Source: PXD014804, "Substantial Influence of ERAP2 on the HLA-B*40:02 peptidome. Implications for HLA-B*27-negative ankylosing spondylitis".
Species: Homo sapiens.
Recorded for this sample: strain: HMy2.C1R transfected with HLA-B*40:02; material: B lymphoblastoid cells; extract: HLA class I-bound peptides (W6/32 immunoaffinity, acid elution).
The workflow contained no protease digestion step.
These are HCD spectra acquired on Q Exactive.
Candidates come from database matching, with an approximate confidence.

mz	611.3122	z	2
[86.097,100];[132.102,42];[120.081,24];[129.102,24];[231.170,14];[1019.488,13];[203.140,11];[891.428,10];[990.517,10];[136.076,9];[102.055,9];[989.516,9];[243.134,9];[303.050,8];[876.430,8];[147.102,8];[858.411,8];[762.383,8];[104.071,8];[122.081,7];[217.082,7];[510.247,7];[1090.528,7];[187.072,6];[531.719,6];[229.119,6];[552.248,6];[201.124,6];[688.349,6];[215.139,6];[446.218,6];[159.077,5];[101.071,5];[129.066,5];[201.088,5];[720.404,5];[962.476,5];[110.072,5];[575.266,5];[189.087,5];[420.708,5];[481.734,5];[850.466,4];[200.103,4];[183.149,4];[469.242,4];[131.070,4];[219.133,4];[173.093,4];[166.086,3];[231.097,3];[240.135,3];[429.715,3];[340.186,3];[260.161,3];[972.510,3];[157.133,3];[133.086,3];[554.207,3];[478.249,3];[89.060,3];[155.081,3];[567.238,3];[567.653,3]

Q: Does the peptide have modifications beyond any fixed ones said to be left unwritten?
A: Yes, it bears oxidation on M3.

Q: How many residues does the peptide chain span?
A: Number of residues: 11.

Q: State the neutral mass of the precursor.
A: 1220.610 Da, found by subtracting 1.00728 from the m/z and multiplying the difference by 2.

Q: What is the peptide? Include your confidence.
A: KEM[+15.9949]FPIEAGAI
Match confidence: confident, 99%

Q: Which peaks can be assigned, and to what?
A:
86.097 → L/I immonium
101.071 → int. AG-CO
102.055 → E immonium
120.081 → F immonium
129.066 → int. AG
132.102 → y(1)+
173.093 → int. EA-CO
200.103 → int. AGA
201.088 → int. EA
203.140 → y(2)+
215.139 → int. IE-CO
240.135 → b(2)-H2O+
243.134 → int. IE
260.161 → y(3)+
340.186 → int. PIE
446.218 → b(7)++
481.734 → b(8)++
510.247 → b(9)++
552.248 → b(4)+
762.383 → b(6)+
891.428 → b(7)+
962.476 → b(8)+
1019.488 → b(9)+
1090.528 → b(10)+

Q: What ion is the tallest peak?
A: That's L/I immonium at m/z 86.097, in other words the immonium ion of leucine or isoleucine.

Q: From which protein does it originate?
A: Putative neutrophil cytosol factor 1B (NCF1B, A6NI72), residues 56 to 66 (shared; other genes: 2).